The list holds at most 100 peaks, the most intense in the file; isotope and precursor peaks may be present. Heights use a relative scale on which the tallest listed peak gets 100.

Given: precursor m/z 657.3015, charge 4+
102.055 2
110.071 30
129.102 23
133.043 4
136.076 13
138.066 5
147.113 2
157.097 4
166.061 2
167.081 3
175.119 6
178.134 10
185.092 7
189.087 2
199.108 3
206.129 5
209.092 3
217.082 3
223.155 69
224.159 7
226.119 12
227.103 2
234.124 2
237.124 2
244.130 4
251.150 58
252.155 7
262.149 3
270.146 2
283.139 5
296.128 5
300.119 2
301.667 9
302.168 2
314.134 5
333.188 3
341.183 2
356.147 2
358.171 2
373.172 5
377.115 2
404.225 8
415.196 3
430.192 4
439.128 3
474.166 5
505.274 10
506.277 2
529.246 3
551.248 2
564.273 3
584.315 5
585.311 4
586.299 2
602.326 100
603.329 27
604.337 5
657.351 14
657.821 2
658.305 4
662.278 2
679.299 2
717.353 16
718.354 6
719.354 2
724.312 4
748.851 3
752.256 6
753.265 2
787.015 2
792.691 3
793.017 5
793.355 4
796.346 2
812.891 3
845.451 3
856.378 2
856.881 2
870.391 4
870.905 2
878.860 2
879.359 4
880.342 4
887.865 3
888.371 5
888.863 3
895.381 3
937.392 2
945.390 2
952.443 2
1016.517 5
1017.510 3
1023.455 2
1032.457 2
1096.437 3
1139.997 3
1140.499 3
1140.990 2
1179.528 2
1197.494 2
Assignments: 175.119 is y1 +R; 262.149 is y2 +S; 333.188 is y3 +A; 404.225 is y4 +A; 505.274 is y5 +T; 602.326 is y6 +P; 301.667 is y6^2; 717.353 is y7 +D; 845.451 is y8 +K; 1016.517 is y10 +GN; 748.851 is y14^2; 812.891 is y15^2 +K; 1139.997 is y20^2; 792.691 is y21^3 +P; 251.150 is b2 +HL; 564.273 is b5 +PSE; 724.312 is b6 +C[Carbamidomethyl]; 584.315 is y6-H2O; 1023.455 is y18-NH3^2; 1179.528 is y21-H2O^2; 223.155 is a2; 157.097 is internal PS-CO; 167.081 is internal PS-H2O; 185.092 is internal PS; 189.087 is internal SE-CO; 199.108 is internal PT; 217.082 is internal SE; 244.130 is internal DK; 270.146 is internal PTA; 314.134 is internal PSE; 341.183 is internal KDP; 358.171 is internal NKD; 377.115 is internal SEC[Carbamidomethyl]; 415.196 is internal GNKD; 439.128 is internal C[Carbamidomethyl]YD; 474.166 is internal PSEC[Carbamidomethyl]; 752.256 is internal PSEC[Carbamidomethyl]YD; 102.055 is imm. E; 110.071 is imm. H; 133.043 is imm. C(cam); 136.076 is imm. Y; 224.159 is a2 13C; 252.155 is b2 13C; 302.168 is y6^2 13C; 506.277 is y5 13C; 603.329 is y6 13C; 604.337 is y6 13C2; 718.354 is y7 13C; 719.354 is y7 13C2; 753.265 is internal PSEC[Carbamidomethyl]YD 13C; 1140.499 is y20^2 13C
Best match: HLPSEC[Carbamidomethyl]YDKTDTYGNKDPTAASR
ID confidence: secure, 99%
Modifications: carbamidomethylation on C6; Elemental formula: C110H168N32O41S; Calculated mass: 2625.1765 Da; Cleavages seen: 15 of 22; Precursor neutral mass: 2625.177 Da

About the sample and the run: Sample details: run type: standard. Fragmentation type: HCD. No biological sample was used; the peptides were synthesised.